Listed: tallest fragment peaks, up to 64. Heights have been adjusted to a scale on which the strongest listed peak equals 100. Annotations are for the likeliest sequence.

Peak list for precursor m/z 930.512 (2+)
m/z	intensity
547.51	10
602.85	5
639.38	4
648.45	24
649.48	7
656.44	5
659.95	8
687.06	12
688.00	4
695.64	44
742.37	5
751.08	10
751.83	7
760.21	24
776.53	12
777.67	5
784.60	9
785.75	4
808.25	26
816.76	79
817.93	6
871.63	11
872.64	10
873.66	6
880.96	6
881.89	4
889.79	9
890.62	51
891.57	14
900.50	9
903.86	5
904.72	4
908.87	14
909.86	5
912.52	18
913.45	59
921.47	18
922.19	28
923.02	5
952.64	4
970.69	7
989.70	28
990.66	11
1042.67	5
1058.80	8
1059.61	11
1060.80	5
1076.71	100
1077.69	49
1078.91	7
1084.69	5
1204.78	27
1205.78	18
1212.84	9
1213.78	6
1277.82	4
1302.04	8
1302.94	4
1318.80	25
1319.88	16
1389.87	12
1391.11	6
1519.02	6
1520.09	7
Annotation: y5 = 547.51, y6 +T = 648.45, y7 +K = 776.53, y8 +N = 890.62, y9 +V = 989.70, y10 +S = 1076.71, y11 +K = 1204.78, y11++ = 602.85, y12 +N = 1318.80, y12++ = 659.95, y13 +A = 1389.87, y13++ = 695.64, y14 +E = 1519.02, y14++ = 760.21, y15++ +I = 816.76, y16++ +E = 880.96, b6 = 656.44, b7 +K = 784.60, b8 +S = 871.63, b9 +V = 970.69, b10 +N = 1084.69, b11 +K = 1212.84, y10-NH3 = 1059.61, y14-H2O++ = 751.08, b6-NH3 = 639.38, b9-H2O = 952.64, precursor-H2O++ = 921.47, y6 13C = 649.48, y7 13C = 777.67, b7 13C = 785.75, y8 13C = 891.57, y9 13C = 990.66, y10-NH3 13C = 1060.80, y10 13C = 1077.69, y11 13C = 1205.78, b11 13C = 1213.78, y12 13C = 1319.88, y14 13C = 1520.09
Putative peptide: VEIEANKSVNKTTGLTR [99%]
Modifications: none | Monoisotopic mass: 1859.0112 Da | Backbone bonds with an ion: 12 of 16 | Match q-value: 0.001 | Protein match: PDZ domain-containing protein 8 (Pdzd8, B9EJ80) | Order not shown by the fragments: T13-R17

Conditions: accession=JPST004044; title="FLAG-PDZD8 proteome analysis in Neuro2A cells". The sample analysed here came from Mus musculus. Recorded for this sample: strain: Neuro2A; material: cells; extract: FLAG immunoprecipitate. Cleavage enzyme: trypsin. Data were collected on LTQ Orbitrap. Low-resolution MS/MS; allow 0.5 m/z on fragment masses.